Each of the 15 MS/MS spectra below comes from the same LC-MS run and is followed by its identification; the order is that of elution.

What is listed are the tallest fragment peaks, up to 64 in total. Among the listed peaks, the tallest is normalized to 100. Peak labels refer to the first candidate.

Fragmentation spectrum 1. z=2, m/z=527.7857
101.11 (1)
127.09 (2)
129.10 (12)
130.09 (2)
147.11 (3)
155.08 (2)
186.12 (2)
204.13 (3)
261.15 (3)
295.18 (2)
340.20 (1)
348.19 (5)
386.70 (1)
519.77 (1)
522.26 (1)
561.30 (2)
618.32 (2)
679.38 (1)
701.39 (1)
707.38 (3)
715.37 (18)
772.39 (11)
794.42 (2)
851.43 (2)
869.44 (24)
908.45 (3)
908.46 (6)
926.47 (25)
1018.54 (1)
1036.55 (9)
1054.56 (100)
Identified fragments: 147.11: y1 | 204.13: y2 | 261.15: y3 | 348.19: y4 | 561.30: y7 | 618.32: y8 | 715.37: y9 | 772.39: y10 | 386.70: y10^2 | 869.44: y11 | 926.47: y12 | 186.12: b2 | 340.20: b4 | 707.38: b9 | 794.42: b10 | 851.43: b11 | 908.46: b12 | 129.10: y1-18 | 130.09: y1-17 | 101.11: a1 | 1054.56: p | 127.09: int. GP-28 | 155.08: int. GP
Likeliest peptide: KGPGPGGGVSGGK
Match confidence: very strong

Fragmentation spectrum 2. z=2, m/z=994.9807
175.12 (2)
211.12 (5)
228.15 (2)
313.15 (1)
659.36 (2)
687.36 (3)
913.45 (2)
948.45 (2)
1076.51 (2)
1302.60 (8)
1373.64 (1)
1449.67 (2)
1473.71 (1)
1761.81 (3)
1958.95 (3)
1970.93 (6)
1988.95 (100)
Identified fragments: 175.12: y1 | 948.45: y9 | 1076.51: y10 | 1449.67: y13 | 1761.81: y16 | 228.15: b2 | 687.36: b6 | 913.45: b8 | 1302.60: b12 | 1373.64: b13 | 211.12: b2-17 | 659.36: a6 | 1988.95: p | 313.15: int. PSQ
Likeliest peptide: ARPSQFPEQSSSAQQNAR
Match confidence: strong

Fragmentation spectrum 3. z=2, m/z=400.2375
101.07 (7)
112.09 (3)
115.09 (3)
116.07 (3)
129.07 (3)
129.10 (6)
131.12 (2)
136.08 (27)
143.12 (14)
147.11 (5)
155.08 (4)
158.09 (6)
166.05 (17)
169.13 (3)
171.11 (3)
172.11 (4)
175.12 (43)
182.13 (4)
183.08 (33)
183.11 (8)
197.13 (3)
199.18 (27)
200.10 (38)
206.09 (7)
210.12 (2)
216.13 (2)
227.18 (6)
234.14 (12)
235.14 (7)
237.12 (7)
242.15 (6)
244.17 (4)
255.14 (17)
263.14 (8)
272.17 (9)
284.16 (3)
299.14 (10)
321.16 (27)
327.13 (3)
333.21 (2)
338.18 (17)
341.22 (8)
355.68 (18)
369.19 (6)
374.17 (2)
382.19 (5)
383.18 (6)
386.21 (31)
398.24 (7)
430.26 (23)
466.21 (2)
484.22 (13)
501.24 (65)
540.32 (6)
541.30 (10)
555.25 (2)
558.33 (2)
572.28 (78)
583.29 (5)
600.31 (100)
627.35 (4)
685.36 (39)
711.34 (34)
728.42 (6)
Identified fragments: 147.11: y1 | 234.14: y2 | 333.21: y3 | 430.26: y4 | 558.33: y5 | 129.07: b2 | 242.15: b3 | 129.10: y1-18 | 216.13: y2-18 | 540.32: y5-18 | 541.30: y5-17 | 101.07: a2
Likeliest peptide: AGLQPVSK
Match confidence: strong

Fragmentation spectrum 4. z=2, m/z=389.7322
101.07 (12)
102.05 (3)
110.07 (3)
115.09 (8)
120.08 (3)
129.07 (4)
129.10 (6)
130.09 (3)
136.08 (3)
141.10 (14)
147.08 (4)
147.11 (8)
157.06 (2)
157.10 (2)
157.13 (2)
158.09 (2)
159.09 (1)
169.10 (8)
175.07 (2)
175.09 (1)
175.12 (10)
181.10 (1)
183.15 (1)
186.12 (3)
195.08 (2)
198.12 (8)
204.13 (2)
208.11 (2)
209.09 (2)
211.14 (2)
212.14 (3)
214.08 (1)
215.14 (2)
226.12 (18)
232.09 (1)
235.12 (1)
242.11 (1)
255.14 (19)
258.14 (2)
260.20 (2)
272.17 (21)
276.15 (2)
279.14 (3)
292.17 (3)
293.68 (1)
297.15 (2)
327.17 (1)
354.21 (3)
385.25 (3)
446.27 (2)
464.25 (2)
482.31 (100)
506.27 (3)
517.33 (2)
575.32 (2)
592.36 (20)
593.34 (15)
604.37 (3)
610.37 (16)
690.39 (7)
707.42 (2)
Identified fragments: 175.12: y1 | 272.17: y2 | 385.25: y3 | 482.31: y4 | 610.37: y5 | 707.42: y6 | 354.21: y6^2 | 169.10: b2 | 297.15: b3 | 158.09: y1-17 | 255.14: y2-17 | 593.34: y5-17 | 690.39: y6-17 | 279.14: b3-18 | 141.10: a2 | 183.15: int. PI-28 | 198.12: int. PQ-28 | 211.14: int. PI | 226.12: int. PQ | 101.07: immonium Q
Likeliest peptide: APQPIPR
Match confidence: very strong

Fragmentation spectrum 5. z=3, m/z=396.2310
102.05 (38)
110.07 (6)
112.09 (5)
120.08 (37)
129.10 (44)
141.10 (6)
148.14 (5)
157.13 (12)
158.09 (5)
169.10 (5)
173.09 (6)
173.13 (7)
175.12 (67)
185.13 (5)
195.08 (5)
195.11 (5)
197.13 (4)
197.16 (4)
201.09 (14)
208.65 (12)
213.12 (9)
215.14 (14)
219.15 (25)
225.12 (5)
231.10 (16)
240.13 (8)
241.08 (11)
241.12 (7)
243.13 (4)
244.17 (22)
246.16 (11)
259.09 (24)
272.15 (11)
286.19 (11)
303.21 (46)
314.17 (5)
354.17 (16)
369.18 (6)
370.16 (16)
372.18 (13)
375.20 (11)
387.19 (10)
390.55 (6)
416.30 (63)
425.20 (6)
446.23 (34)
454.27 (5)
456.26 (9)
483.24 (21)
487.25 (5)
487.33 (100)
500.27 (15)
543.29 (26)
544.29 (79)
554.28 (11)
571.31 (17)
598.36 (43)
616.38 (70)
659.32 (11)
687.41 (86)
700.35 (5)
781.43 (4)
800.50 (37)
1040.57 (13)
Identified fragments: 303.21: y2 | 416.30: y3 | 208.65: y3^2 | 487.33: y4 | 244.17: y4^2 | 616.38: y5 | 687.41: y6 | 800.50: y7 | 387.19: b3 | 500.27: b4 | 571.31: b5 | 700.35: b6 | 1040.57: b9 | 129.10: y1-18 | 286.19: y2-17 | 598.36: y5-18 | 456.26: y8-18^2 | 240.13: b2-18 | 241.12: b2-17 | 369.18: b3-18 | 370.16: b3-17 | 483.24: b4-17 | 554.28: b5-17 | 390.55: p-17^3 | 157.13: int. LA-28 | 173.09: int. AE-28 | 185.13: int. LA | 201.09: int. AE | 215.14: int. EL-28 | 225.12: int. EL-18 | 231.10: int. EE-28 | 241.08: int. EE-18 | 243.13: int. EL | 259.09: int. EE | 314.17: int. ELA | 354.17: int. EEL-18 | 372.18: int. EEL | 102.05: immonium E | 112.09: immonium R-17
Likeliest peptide: KEELAEALRK
Match confidence: very strong

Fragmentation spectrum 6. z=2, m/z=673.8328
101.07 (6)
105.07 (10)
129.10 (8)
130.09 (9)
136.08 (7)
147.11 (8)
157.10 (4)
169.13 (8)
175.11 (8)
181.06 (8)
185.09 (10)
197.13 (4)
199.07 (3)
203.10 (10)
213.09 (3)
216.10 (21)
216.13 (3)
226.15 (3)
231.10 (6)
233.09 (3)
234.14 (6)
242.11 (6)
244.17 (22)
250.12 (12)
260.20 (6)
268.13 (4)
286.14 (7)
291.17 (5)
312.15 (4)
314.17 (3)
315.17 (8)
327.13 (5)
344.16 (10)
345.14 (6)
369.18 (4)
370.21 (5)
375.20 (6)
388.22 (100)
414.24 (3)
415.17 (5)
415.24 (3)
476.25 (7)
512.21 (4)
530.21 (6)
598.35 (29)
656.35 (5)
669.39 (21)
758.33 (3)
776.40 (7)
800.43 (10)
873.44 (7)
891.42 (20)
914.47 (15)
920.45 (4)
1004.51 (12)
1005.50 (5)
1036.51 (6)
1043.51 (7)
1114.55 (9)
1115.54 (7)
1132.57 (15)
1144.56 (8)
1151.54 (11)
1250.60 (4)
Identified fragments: 147.11: y1 | 234.14: y2 | 291.17: y3 | 388.22: y4 | 598.35: y6 | 669.39: y7 | 800.43: y8 | 914.47: y9 | 1043.51: y10 | 1144.56: y11 | 203.10: b2 | 129.10: y1-18 | 130.09: y1-17 | 216.13: y2-18 | 370.21: y4-18 | 185.09: b2-18 | 286.14: b3-18 | 530.21: b5-17 | 175.11: a2 | 213.09: int. TE-18 | 231.10: int. TE | 242.11: int. PGS | 327.13: int. TEN-18 | 345.14: int. TEN
Likeliest peptide: TTTENMAPIPGSK
Match confidence: very strong

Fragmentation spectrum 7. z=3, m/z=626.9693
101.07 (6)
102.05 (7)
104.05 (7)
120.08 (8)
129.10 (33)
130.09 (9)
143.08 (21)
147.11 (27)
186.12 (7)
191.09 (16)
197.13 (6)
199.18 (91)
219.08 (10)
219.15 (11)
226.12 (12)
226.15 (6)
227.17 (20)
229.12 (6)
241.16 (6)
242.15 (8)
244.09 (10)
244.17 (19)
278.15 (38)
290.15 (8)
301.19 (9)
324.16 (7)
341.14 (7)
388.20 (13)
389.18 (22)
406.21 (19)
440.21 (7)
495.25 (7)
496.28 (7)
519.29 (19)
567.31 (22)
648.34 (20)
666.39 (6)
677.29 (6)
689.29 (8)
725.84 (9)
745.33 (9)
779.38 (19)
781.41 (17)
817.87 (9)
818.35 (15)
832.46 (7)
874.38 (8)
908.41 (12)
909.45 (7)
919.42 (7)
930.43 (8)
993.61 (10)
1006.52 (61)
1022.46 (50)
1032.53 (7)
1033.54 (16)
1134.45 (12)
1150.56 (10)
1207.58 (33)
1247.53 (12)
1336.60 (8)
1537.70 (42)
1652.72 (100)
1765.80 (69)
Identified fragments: 147.11: y1 | 278.15: y2 | 406.21: y3 | 519.29: y4 | 648.34: y5 | 779.38: y6 | 908.41: y7 | 1022.46: y8 | 1150.56: y9 | 1207.58: y10 | 725.84: y12^2 | 1537.70: y13 | 1652.72: y14 | 1765.80: y15 | 227.17: b2 | 129.10: y1-18 | 130.09: y1-17 | 388.20: y3-18 | 389.18: y3-17 | 818.35: y14-17^2 | 199.18: a2 | 186.12: int. GK | 229.12: int. LD | 242.15: int. IQ | 244.09: int. NE | 101.07: immonium Q | 102.05: immonium E | 104.05: immonium M
Likeliest peptide: ILDSNEGKNEMEIQMK
Match confidence: very strong

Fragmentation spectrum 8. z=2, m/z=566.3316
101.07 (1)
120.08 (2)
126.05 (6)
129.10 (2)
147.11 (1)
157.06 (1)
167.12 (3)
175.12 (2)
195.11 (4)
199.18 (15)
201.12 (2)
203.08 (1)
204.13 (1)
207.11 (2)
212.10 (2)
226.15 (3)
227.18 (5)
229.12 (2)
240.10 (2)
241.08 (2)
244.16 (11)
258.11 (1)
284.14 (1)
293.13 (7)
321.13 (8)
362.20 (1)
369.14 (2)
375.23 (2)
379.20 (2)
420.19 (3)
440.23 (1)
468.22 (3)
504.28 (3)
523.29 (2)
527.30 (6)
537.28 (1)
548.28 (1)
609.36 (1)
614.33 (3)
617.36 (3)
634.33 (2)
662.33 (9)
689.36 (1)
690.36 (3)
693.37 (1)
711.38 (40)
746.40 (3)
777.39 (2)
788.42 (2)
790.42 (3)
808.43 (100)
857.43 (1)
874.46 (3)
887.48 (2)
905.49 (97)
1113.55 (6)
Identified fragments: 147.11: y1 | 244.16: y2 | 527.30: y4 | 614.33: y5 | 711.38: y6 | 808.43: y7 | 905.49: y8 | 227.18: b2 | 129.10: y1-18 | 226.15: y2-18 | 693.37: y6-18 | 790.42: y7-18 | 887.48: y8-18 | 199.18: a2 | 167.12: int. PP-28 | 195.11: int. PP | 284.14: int. PW | 379.20: int. PPPS | 468.22: int. PSPW | 662.33: int. PPPSPW
Likeliest peptide: ILPPPSPWPK
Match confidence: very strong

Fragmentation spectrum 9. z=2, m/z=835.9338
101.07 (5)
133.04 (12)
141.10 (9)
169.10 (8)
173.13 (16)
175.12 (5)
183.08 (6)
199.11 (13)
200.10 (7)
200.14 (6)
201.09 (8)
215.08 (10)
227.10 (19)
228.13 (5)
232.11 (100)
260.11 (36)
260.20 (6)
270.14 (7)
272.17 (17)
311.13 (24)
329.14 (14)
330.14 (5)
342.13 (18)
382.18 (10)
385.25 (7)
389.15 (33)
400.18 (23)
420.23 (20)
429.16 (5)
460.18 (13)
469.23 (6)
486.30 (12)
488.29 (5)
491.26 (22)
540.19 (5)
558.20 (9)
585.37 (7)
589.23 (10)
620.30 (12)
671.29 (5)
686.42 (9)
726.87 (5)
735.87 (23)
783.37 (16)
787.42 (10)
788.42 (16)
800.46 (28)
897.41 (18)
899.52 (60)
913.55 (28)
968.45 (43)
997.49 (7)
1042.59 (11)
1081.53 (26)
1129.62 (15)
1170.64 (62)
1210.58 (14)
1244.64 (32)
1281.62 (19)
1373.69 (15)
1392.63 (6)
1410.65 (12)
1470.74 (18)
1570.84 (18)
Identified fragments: 175.12: y1 | 272.17: y2 | 385.25: y3 | 486.30: y4 | 585.37: y5 | 686.42: y6 | 800.46: y7 | 913.55: y8 | 1042.59: y9 | 1129.62: y10 | 1244.64: y11 | 1373.69: y12 | 1470.74: y13 | 735.87: y13^2 | 726.87: y13-18^2 | 173.13: a2 | 342.13: int. PED | 429.16: int. PEDS | 558.20: int. PEDSE | 671.29: int. PEDSEL
Likeliest peptide: SIPEDSELNTVTLPR
Match confidence: very strong
Probable second peptide in the scan: C[Carbamidomethyl]VEAEIANYEAC[Carbamidomethyl]LK (2+, m/z 835.38): 260.11: b2 | 260.20: y2 | 389.15: b3 | 420.23: y3 | 460.18: b4 | 491.26: y4 | 589.23: b5 | 620.30: y5 | 783.37: y6 | 897.41: y7 | 968.45: y8 | 1081.53: y9 | 1210.58: y10 | 1281.62: y11 | 1410.65: y12

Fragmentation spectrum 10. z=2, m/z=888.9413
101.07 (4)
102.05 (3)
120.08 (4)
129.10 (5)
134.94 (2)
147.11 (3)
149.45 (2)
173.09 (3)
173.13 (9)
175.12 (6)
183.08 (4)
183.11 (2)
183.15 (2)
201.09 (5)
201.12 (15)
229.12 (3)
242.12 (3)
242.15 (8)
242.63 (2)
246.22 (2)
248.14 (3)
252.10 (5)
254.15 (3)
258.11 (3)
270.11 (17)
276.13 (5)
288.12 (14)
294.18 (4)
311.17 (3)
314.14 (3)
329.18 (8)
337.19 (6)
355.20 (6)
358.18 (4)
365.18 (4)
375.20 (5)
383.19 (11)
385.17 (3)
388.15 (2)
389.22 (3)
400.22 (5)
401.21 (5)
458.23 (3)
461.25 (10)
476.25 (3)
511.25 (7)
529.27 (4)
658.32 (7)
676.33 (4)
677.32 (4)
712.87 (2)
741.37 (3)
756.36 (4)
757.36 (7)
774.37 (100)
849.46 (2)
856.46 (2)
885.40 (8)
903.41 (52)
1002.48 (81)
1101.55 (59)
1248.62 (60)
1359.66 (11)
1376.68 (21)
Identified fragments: 175.12: y1 | 461.25: y4 | 677.32: y6 | 774.37: y7 | 903.41: y8 | 1002.48: y9 | 1101.55: y10 | 1248.62: y11 | 1376.68: y12 | 201.09: b2 | 288.12: b3 | 401.21: b4 | 676.33: b6 | 756.36: y7-18 | 885.40: y8-18 | 1359.66: y12-17 | 183.08: b2-18 | 270.11: b3-18 | 383.19: b4-18 | 511.25: b5-18 | 658.32: b6-18 | 856.46: b8-18 | 102.05: a1 | 173.09: a2 | 173.13: int. SL-28 | 183.11: int. SL-18 | 201.12: int. SL | 229.12: int. VE | 242.15: int. LQ | 248.14: int. QF-28 | 276.13: int. QF | 311.17: int. SLQ-18 | 314.14: int. EPS | 329.18: int. SLQ | 375.20: int. QFV | 385.17: int. PSEA | 389.22: int. LQF | 400.22: int. ASLQ | 101.07: immonium Q | 120.08: immonium F
Likeliest peptide: EASLQFVVEPSEATNR
Match confidence: very strong

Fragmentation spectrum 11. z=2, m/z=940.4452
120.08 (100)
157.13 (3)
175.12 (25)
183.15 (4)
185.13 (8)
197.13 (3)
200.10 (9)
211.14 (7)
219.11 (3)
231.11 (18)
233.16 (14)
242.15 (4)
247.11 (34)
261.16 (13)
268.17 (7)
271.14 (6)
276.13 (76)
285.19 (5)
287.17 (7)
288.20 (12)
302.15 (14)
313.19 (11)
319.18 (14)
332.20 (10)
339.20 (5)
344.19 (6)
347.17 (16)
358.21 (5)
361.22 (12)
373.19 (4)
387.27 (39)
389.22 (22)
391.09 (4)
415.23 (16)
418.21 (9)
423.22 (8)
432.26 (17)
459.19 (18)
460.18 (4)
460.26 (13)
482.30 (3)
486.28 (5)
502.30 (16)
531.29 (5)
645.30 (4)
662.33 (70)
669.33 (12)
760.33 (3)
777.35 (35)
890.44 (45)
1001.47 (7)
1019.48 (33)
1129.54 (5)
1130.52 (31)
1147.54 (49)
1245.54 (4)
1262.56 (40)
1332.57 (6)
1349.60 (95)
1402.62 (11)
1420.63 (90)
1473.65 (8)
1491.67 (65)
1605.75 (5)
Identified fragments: 175.12: y1 | 288.20: y2 | 387.27: y3 | 502.30: y4 | 662.33: y5 | 777.35: y6 | 890.44: y7 | 1019.48: y8 | 1147.54: y9 | 1262.56: y10 | 1349.60: y11 | 1420.63: y12 | 1491.67: y13 | 276.13: b3 | 389.22: b4 | 460.26: b5 | 531.29: b6 | 645.30: y5-17 | 760.33: y6-17 | 1001.47: y8-18 | 1129.54: y9-18 | 1130.52: y9-17 | 1245.54: y10-17 | 1332.57: y11-17 | 1402.62: y12-18 | 1473.65: y13-18 | 361.22: a4 | 432.26: a5 | 157.13: int. LA-28 | 185.13: int. LA | 219.11: int. AF | 233.16: int. FL-28 | 261.16: int. FL | 332.20: int. AFL | 391.09: int. DC[Carbamidomethyl]D | 120.08: immonium F
Likeliest peptide: GAFLAASDQELDC[Carbamidomethyl]DVLR
Match confidence: very strong

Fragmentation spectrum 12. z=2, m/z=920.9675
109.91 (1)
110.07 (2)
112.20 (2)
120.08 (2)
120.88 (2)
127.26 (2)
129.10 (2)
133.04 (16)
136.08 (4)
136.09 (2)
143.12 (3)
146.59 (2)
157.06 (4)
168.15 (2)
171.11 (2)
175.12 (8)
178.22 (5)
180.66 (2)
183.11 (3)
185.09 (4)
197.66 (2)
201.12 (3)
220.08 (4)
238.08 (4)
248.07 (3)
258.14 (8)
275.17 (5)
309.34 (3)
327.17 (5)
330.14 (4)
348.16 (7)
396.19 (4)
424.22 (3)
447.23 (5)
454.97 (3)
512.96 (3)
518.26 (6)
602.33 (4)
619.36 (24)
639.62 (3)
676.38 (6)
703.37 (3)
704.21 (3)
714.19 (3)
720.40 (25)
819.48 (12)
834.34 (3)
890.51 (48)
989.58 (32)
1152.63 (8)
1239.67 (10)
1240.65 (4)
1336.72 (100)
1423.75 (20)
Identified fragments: 175.12: y1 | 619.36: y5 | 720.40: y6 | 819.48: y7 | 890.51: y8 | 989.58: y9 | 1152.63: y10 | 1239.67: y11 | 1336.72: y12 | 1423.75: y13 | 258.14: b3 | 602.33: y5-17 | 703.37: y6-17 | 834.34: b8-18 | 143.12: int. GL-28 | 171.11: int. GL | 183.11: int. VT-18 | 185.09: int. SP | 201.12: int. VT | 220.08: int. C[Carbamidomethyl]S-28 | 248.07: int. C[Carbamidomethyl]S | 330.14: int. PSY-18 | 348.16: int. PSY | 518.26: int. PSYVA | 120.08: immonium F | 133.04: immonium C(cam) | 136.08: immonium Y
Likeliest peptide: SGLC[Carbamidomethyl]SPSYVAVTPFSLR
Match confidence: very strong

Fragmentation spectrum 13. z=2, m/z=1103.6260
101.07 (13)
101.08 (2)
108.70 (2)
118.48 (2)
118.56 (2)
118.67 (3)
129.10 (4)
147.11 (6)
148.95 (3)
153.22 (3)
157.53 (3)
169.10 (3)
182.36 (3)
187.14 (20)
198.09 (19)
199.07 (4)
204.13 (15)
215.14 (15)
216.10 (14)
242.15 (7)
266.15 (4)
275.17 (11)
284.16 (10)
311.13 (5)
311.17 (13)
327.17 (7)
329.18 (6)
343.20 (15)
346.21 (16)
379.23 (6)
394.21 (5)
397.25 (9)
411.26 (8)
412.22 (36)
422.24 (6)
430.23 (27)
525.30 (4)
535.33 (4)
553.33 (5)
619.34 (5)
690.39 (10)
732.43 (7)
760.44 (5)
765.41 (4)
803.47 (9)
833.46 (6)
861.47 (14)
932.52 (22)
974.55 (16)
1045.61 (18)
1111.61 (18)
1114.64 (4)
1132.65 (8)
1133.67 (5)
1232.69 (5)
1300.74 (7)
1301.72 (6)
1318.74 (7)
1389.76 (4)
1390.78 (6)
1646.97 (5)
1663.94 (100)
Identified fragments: 147.11: y1 | 204.13: y2 | 275.17: y3 | 346.21: y4 | 619.34: y7 | 732.43: y8 | 861.47: y9 | 974.55: y10 | 1111.61: y11 | 1663.94: y17 | 215.14: b2 | 343.20: b3 | 430.23: b4 | 1232.69: b12 | 129.10: y1-18 | 329.18: y4-17 | 412.22: b4-18 | 525.30: b5-18 | 187.14: a2 | 169.10: int. PA | 198.09: int. QS-18 | 216.10: int. QS | 242.15: int. LQ | 327.17: int. PAGT | 553.33: int. PAGTLL | 101.07: immonium Q
Likeliest peptide: TLQSLPAGTLLHLELSSVAAGK
Match confidence: very strong

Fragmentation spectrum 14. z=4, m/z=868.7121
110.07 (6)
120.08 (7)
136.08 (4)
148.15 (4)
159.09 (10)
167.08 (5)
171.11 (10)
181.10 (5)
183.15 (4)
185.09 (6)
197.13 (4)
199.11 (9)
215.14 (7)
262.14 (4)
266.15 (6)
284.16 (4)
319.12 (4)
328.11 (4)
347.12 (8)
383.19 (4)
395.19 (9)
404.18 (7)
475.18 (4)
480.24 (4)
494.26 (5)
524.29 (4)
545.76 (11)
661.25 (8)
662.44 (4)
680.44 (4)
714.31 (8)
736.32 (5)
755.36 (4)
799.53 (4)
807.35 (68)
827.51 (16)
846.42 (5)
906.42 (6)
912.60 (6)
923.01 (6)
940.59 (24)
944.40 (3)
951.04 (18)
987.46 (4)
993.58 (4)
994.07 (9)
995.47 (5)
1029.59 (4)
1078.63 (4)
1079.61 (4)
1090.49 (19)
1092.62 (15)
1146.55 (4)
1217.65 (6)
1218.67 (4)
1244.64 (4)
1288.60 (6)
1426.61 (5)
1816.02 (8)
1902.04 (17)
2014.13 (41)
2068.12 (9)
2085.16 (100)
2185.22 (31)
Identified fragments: 262.14: y2 | 480.24: y4 | 807.35: y7 | 404.18: y7^2 | 906.42: y8 | 1090.49: y10 | 545.76: y10^2 | 1288.60: y12 | 680.44: b6 | 827.51: b7 | 940.59: b8 | 2014.13: b18 | 2085.16: b19 | 1092.62: b20^2 | 120.08: b2-17^2 | 2068.12: b19-17 | 912.60: a8 | 167.08: int. PS-18 | 171.11: int. GL | 181.10: int. PT-18 | 185.09: int. PS | 197.13: int. VP | 199.11: int. PT | 215.14: int. LT | 266.15: int. PSV-18 | 284.16: int. PSV | 328.11: int. PDD | 383.19: int. PTPS | 475.18: int. PDDF | 661.25: int. PDDFAD | 110.07: immonium H
Likeliest peptide: VRPLLTFLPLNAQENHGLAVPTPSVPDDFADK
Match confidence: strong

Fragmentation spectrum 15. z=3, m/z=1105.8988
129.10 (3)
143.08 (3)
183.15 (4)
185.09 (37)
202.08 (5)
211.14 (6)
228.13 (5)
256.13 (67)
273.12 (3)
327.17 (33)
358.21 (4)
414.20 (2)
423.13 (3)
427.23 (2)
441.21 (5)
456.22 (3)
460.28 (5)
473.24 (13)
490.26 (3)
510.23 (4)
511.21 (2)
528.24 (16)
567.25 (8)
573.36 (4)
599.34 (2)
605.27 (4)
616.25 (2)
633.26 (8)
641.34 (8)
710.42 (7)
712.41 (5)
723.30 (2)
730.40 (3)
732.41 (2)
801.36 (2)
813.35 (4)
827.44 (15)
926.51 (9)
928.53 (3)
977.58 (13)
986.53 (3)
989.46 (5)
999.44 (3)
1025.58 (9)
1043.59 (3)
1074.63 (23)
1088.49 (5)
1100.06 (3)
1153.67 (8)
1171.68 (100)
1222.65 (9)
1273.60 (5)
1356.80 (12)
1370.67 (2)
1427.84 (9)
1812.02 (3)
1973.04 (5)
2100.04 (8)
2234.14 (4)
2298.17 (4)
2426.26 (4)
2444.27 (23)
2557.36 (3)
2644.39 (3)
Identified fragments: 460.28: y4 | 573.36: y5 | 710.42: y6 | 977.58: y9 | 1074.63: y10 | 1171.68: y11 | 1356.80: y13 | 1427.84: y14 | 1812.02: y17 | 986.53: y18^2 | 2234.14: y20 | 2444.27: y22 | 1222.65: y22^2 | 2557.36: y23 | 2644.39: y24 | 185.09: b2 | 256.13: b3 | 327.17: b4 | 441.21: b5 | 528.24: b6 | 129.10: y1-18 | 1153.67: y11-18 | 2426.26: y22-18 | 510.23: b6-18 | 511.21: b6-17 | 567.25: b7-18 | 228.13: a3 | 143.08: int. AA | 183.15: int. LP-28 | 202.08: int. NS | 211.14: int. LP | 273.12: int. ANS | 358.21: int. PLF | 423.13: int. FDC[Carbamidomethyl] | 456.22: int. PTWA | 473.24: int. PLFD | 641.34: int. PTWAGK
Likeliest peptide: [Acetyl]-AAAANSGSSLPLFDC[Carbamidomethyl]PTWAGKPPPGLHLDVVK
Match confidence: very strong

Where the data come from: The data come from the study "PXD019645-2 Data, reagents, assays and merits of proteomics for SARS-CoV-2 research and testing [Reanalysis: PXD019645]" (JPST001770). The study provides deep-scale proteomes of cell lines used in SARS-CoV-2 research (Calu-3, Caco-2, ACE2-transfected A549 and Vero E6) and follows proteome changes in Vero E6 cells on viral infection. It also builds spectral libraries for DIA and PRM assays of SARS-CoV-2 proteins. Protein digestion was performed with trypsin. Spectra from Orbitrap Fusion Lumos.